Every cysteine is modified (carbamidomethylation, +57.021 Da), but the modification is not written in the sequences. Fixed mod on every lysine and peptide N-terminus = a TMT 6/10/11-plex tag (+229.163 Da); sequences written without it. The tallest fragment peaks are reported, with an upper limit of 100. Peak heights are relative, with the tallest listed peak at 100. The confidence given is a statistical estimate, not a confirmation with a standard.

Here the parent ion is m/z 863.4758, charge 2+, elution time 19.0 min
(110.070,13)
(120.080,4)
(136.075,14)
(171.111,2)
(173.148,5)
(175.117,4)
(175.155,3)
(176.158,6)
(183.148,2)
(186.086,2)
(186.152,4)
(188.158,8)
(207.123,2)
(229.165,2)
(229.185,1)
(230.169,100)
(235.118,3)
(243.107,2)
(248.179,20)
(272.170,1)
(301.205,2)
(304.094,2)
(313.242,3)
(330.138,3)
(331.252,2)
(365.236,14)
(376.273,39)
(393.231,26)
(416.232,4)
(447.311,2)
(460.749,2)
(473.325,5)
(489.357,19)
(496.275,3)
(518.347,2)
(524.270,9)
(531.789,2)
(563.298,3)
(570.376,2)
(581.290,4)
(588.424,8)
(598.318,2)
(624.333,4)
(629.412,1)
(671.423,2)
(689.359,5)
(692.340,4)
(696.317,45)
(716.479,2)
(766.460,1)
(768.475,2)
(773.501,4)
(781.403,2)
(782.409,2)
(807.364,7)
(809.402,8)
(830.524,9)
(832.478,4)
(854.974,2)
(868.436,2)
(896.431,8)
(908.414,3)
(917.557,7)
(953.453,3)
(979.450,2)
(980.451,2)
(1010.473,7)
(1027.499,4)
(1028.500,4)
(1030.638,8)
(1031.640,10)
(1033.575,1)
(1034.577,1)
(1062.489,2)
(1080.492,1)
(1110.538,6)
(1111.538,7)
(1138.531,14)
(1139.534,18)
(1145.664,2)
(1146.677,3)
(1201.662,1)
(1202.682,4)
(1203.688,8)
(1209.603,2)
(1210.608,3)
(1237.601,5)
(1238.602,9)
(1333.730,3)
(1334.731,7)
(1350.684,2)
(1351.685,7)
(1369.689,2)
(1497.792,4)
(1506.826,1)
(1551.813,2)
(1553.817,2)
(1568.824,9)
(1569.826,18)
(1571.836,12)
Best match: YMGDLSGGQVLK
Certainty: almost certain, 99%
Molecular formula: C71[13C]8H130N16[15N]2O22S
Calculated monoisotopic mass: 1724.9537 Da
Precursor error: -9.6 ppm
Intensity explained: 61%
Bond coverage: 11 of 11
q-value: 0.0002
Observed mass: 1724.937 Da
Order taken from the database: none
Fragment matches: {"Y immonium": 136.075, "whole tag": 230.169, "internal GGQ": 243.107, "internal MGD": 304.094, "internal SGGQ": 330.138, "a1": 365.236, "y1": 376.273, "b1": 393.231, "y2": 489.357, "a2": 496.275, "b2": 524.270, "b3": 581.290, "y3": 588.424, "b4": 696.317, "y4": 716.479, "y5": 773.501, "a5": 781.403, "b5": 809.402, "y6": 830.524, "a6": 868.436, "b6": 896.431, "y7": 917.557, "b7": 953.453, "b8": 1010.473, "y8": 1030.638, "a9": 1110.538, "a9 M+1": 1111.538, "b9": 1138.531, "b9 M+1": 1139.534, "y9": 1145.664, "y10": 1202.682, "a10": 1209.603, "b10": 1237.601, "y11": 1333.730, "b11": 1350.684}

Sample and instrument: They suggest casein labelled with tandem mass tags (TMT) and measured in four runs, possibly as a method or standard test. Enzymatic digestion was performed using trypsin. Fragmented using HCD.